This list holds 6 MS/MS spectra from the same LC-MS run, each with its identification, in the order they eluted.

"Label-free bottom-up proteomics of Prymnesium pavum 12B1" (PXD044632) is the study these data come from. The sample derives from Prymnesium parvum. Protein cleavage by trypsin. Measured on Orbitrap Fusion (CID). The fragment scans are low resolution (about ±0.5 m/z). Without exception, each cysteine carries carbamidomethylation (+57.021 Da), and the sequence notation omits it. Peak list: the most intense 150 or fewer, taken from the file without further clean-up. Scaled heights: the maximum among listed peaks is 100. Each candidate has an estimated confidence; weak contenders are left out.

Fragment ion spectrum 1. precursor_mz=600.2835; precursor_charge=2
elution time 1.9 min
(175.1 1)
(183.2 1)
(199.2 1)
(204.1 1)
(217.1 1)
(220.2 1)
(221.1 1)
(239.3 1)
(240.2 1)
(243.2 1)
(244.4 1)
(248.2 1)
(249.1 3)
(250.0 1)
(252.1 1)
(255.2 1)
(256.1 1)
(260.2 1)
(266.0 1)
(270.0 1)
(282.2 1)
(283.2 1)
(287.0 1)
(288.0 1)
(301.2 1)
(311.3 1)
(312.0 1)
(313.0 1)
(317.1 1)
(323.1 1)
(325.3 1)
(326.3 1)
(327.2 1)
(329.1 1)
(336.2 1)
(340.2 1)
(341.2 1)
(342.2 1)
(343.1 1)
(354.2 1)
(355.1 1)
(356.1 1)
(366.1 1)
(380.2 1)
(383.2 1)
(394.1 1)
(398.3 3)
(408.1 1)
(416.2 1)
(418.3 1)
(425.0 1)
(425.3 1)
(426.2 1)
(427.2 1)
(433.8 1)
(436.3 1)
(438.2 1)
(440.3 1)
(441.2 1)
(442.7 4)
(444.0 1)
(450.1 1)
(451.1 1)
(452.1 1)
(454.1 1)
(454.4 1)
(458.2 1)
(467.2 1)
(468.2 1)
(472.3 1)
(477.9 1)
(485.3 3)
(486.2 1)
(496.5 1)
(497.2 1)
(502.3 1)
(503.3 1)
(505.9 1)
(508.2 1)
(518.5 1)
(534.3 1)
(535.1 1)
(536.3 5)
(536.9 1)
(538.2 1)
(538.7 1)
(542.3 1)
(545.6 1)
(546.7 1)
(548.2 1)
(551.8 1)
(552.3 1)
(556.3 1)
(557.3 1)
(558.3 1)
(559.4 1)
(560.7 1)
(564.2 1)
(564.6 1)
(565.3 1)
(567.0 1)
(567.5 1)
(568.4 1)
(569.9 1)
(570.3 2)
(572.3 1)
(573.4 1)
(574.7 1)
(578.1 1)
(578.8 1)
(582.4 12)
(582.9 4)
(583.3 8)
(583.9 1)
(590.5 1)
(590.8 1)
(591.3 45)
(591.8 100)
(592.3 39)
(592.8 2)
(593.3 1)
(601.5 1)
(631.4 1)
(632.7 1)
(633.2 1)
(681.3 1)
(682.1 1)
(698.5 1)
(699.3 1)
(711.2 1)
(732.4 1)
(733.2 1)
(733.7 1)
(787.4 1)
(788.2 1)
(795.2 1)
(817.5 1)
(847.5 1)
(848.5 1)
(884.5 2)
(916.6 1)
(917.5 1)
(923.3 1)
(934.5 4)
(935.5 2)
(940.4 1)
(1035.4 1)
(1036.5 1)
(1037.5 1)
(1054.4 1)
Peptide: QHSDTENQIK
Conf.: 0.90
Elemental formula: C48H78N16O20
Protein: BRK domain-containing protein (AB1Y20_013409, A0AB34IFQ7)
Ions assigned: 249.1 b2-NH3, 485.3 y4-NH3, 486.2 y4-NH3 M+1, 536.3 y9(2+), 591.3 precursor-H2O(2+), 934.5 y8, 935.5 y8 M+1

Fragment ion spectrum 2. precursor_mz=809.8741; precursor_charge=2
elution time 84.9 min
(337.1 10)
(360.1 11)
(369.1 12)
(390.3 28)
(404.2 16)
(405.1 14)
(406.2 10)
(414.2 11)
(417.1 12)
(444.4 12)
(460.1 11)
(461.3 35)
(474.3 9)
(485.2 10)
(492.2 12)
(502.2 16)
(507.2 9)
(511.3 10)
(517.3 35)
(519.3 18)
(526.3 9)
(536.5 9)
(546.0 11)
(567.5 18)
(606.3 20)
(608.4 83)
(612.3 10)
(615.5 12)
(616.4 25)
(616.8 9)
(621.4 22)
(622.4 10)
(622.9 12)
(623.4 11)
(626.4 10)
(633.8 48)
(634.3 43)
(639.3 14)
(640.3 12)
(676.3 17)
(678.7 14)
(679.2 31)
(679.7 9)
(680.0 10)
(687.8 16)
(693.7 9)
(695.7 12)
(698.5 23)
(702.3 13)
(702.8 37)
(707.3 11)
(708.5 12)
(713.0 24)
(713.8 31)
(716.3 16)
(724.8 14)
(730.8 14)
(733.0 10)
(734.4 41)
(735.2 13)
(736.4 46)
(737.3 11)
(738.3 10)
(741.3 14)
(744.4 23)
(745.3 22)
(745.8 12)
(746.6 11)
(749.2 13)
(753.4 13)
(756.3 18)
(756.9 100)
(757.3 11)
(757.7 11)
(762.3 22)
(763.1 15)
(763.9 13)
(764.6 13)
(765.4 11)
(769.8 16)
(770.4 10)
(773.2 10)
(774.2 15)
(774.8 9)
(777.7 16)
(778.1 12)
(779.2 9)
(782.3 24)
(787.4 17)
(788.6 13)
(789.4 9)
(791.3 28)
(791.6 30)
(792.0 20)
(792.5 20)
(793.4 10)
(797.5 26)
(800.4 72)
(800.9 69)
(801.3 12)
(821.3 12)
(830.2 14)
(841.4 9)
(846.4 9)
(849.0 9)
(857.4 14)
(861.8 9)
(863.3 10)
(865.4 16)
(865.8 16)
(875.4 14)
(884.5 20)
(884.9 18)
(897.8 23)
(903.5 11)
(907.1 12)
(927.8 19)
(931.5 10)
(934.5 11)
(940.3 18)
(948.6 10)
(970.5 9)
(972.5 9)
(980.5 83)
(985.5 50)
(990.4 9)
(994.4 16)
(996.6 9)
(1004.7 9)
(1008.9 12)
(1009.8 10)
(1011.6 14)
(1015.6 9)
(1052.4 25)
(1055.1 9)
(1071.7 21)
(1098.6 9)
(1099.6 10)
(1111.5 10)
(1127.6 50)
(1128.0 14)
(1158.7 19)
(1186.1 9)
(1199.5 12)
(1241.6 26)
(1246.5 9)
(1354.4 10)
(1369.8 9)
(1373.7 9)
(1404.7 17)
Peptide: ITYNFDEGAFATNR
Conf.: 0.99
Elemental formula: C72H103N19O24
Protein: C2 domain-containing protein (AB1Y20_008771, A0AB34IU58)
Ions assigned: 390.3 y3, 461.3 y4, 474.3 b4-H2O, 608.4 y5, 621.4 b5-H2O or y11(2+), 639.3 b5, 679.2 y6, 702.8 y12(2+), 736.4 y7, 800.4 precursor-H2O(2+), 980.5 y9, 1011.6 b9, 1127.6 y10, 1241.6 y11, 1404.7 y12

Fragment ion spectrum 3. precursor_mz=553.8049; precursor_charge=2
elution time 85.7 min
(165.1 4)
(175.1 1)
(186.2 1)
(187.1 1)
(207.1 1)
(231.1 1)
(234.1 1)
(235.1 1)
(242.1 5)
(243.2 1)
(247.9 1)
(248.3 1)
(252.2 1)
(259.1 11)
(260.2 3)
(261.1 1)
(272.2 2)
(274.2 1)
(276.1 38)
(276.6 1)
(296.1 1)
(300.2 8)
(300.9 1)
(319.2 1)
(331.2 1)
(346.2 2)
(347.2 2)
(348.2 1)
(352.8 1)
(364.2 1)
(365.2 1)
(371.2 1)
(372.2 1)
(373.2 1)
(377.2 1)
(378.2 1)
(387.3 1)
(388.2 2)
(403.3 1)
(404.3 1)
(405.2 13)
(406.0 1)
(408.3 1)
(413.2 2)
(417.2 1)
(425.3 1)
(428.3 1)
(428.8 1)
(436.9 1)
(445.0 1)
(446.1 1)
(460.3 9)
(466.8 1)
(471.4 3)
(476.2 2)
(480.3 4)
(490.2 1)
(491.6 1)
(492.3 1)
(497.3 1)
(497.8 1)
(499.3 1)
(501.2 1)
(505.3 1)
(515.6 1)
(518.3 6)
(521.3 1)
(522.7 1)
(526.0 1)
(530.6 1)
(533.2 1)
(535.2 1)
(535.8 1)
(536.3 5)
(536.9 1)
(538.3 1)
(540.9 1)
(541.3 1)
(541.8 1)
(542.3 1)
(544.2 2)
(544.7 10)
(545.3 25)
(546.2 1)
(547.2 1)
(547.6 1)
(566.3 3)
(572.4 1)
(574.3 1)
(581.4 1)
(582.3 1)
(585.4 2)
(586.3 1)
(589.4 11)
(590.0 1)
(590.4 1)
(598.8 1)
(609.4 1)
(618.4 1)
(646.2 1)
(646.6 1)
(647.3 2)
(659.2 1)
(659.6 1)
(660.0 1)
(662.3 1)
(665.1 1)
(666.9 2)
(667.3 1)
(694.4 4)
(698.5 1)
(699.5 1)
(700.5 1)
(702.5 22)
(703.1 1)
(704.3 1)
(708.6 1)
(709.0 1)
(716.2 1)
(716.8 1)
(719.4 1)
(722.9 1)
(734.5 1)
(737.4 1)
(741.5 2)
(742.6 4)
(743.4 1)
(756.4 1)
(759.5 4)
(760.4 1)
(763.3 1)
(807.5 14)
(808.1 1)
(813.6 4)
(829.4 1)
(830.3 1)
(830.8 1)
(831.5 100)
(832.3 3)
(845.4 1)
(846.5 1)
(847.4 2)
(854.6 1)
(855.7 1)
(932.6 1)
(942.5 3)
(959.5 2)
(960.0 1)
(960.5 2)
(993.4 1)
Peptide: FQELESILK
Conf.: 0.99
Elemental formula: C51H83N11O16
Protein: MIR domain-containing protein (AB1Y20_000761, A0AB34K5R9)
Ions assigned: 242.1 y2-H2O, 259.1 b2-NH3, 260.2 y2, 276.1 b2, 388.2 b3-NH3, 405.2 b3, 406.0 b3 M+1, 460.3 y4, 471.4 y8-H2O(2+), 480.3 y8(2+), 518.3 b4, 544.7 precursor-H2O(2+), 589.4 y5, 647.3 b5, 702.5 y6, 813.6 y7-H2O, 831.5 y7, 960.5 b8

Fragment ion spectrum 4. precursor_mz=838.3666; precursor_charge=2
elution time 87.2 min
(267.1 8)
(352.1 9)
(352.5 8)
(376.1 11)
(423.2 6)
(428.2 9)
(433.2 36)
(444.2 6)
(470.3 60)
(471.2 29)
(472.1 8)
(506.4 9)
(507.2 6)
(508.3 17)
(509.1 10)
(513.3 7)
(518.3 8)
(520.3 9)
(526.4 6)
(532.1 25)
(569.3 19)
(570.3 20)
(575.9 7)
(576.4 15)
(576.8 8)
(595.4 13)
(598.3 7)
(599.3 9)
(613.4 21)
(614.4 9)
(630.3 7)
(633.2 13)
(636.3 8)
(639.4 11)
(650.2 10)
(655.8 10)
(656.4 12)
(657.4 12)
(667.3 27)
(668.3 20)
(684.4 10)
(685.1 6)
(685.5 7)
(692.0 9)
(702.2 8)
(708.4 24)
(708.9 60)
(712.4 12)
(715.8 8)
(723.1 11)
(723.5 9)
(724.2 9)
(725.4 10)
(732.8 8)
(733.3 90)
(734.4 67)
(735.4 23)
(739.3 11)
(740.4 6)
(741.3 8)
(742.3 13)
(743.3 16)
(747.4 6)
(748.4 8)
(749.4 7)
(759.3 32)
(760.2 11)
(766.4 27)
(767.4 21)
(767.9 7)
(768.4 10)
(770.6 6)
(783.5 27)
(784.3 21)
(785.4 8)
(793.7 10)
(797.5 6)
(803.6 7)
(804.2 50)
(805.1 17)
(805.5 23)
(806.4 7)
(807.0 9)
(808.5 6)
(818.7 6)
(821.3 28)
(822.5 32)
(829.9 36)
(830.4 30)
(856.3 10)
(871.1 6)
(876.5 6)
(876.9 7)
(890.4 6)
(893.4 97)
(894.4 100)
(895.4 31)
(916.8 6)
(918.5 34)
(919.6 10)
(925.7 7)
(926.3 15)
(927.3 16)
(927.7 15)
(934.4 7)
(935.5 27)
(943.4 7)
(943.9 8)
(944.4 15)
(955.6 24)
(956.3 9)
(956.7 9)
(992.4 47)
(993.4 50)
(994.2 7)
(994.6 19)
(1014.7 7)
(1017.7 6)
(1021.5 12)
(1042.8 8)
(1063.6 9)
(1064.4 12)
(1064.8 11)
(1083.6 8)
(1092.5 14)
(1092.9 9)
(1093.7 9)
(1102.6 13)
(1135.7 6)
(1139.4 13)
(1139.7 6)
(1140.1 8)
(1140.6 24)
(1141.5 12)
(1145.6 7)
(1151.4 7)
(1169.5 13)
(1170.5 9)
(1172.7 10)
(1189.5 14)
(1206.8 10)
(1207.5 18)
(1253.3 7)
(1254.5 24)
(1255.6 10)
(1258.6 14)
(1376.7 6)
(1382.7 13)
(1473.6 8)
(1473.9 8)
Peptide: FFGANFVCPQCGSGK
Conf.: 0.90
Elemental formula: C74H106N20O21S2
Protein: Rubredoxin-like domain-containing protein (AB1Y20_018277, A0AB34JP58)
Ions assigned: 267.1 a2, 352.1 b3, 423.2 b4, 508.3 y5, 520.3 b5-NH3, 636.3 y6, 656.4 a6, 667.3 b6-NH3, 684.4 b6, 733.3 y7, 766.4 b7-NH3, 783.5 b7, 876.5 y8-NH3, 893.4 y8, 943.4 b8, 992.4 y9, 1139.4 y10, 1151.4 b10-NH3

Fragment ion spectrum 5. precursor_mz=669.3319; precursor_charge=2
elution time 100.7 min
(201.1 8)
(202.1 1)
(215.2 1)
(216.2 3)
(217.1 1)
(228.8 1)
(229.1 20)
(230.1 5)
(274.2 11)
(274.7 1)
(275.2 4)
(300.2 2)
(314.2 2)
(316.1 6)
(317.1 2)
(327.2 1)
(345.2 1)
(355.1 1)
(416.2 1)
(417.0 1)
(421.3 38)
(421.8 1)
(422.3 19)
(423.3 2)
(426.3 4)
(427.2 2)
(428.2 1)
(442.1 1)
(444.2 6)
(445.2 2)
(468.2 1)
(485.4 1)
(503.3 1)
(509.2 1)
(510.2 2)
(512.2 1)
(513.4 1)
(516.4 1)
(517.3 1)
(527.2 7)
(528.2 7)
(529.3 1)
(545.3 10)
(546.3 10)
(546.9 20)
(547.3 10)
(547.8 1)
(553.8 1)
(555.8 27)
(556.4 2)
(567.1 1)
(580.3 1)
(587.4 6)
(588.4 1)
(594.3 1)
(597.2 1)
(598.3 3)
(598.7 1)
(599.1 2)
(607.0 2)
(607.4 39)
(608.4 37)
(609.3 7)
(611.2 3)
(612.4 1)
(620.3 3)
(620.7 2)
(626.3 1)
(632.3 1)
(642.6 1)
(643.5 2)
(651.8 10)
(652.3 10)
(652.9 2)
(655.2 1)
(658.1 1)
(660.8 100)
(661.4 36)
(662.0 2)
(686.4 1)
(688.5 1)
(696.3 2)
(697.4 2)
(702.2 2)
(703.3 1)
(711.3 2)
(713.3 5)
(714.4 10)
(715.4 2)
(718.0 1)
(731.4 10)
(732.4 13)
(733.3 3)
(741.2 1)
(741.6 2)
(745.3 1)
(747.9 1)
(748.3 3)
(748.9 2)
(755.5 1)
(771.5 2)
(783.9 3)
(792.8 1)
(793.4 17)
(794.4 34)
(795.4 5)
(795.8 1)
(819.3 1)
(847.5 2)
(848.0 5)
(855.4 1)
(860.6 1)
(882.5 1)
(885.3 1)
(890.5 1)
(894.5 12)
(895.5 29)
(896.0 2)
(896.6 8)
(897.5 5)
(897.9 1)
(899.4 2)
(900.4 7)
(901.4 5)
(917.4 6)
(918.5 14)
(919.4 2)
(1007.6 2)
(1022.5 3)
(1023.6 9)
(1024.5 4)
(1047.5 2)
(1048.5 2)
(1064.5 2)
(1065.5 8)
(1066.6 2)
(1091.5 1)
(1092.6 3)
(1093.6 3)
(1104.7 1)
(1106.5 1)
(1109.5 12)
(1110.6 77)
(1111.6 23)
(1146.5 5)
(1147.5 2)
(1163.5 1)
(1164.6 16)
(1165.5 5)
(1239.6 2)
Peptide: VESQTWWFVR
Conf.: 0.99
Elemental formula: C64H88N16O16
Protein: Uncharacterized protein (AB1Y20_013387, A0AB34IGJ4)
Ions assigned: 201.1 a2, 229.1 b2, 274.2 y2, 316.1 b3, 421.3 y3, 426.3 b4-H2O, 444.2 b4, 445.2 b4 M+1, 527.2 b5-H2O, 545.3 b5, 555.8 y8(2+), 607.4 y4, 713.3 b6-H2O, 714.4 b6-NH3, 715.4 b6-NH3 M+1, 731.4 b6, 793.4 y5, 894.5 y6, 899.4 b7-H2O, 900.4 b7-NH3, 901.4 b7-NH3 M+1, 917.4 b7, 1022.5 y7, 1047.5 b8-NH3, 1092.6 y8-NH3, 1109.5 y8, 1146.5 b9-NH3, 1147.5 b9-NH3 M+1

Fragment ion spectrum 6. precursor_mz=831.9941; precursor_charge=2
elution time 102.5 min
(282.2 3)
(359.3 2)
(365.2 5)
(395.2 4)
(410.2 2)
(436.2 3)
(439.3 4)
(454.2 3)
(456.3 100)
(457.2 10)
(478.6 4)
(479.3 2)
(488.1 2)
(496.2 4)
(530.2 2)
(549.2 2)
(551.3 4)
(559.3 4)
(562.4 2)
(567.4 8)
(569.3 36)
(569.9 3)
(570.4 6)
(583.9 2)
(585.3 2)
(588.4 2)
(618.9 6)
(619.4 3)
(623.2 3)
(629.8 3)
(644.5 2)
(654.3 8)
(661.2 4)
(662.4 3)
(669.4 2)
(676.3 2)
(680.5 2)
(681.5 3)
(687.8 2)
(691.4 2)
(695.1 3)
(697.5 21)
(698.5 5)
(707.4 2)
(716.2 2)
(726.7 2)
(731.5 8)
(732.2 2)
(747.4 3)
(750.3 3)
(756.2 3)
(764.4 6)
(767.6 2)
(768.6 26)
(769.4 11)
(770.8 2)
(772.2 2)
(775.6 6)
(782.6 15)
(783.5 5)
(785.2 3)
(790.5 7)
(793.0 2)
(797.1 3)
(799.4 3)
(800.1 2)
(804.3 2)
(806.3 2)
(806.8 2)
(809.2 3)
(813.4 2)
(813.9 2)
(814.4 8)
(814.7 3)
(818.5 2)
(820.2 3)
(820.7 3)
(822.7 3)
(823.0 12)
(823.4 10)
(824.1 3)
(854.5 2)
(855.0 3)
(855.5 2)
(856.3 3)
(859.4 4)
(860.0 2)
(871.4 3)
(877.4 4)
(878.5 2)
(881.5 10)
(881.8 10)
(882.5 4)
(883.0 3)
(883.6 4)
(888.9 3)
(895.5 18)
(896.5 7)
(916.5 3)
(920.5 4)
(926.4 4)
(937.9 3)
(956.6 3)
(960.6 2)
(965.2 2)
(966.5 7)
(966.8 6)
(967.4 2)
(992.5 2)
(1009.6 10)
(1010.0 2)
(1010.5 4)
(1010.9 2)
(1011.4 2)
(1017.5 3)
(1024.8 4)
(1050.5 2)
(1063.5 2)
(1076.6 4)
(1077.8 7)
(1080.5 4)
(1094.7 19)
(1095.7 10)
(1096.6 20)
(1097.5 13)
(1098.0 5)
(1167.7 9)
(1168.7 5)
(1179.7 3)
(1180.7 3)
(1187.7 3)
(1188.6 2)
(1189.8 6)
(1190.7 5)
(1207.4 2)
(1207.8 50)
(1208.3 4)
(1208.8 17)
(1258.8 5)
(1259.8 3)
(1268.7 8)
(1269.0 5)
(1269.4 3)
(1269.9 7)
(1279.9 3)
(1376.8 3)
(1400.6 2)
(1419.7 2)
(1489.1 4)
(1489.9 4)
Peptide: LPALTASQLAQLPAIR
Conf.: 0.99
Elemental formula: C75H131N21O21
Protein: VWFA domain-containing protein (AB1Y20_001358, A0AB34KBT6)
Ions assigned: 282.2 b3, 359.3 y3, 395.2 b4, 439.3 y4-NH3, 456.3 y4, 457.2 y4 M+1, 496.2 b5, 567.4 b6, 569.3 y5, 654.3 b7, 697.5 y6, 698.5 y6 M+1, 768.6 y7, 769.4 y7 M+1, 782.6 b8, 783.5 b8 M+1, 823.0 precursor-H2O(2+), 881.5 y8, 895.5 b9, 896.5 b9 M+1, 1009.6 y9, 1094.7 b11, 1095.7 b11 M+1, 1096.6 y10, 1097.5 y10 M+1, 1167.7 y11, 1168.7 y11 M+1, 1207.8 b12, 1268.7 y12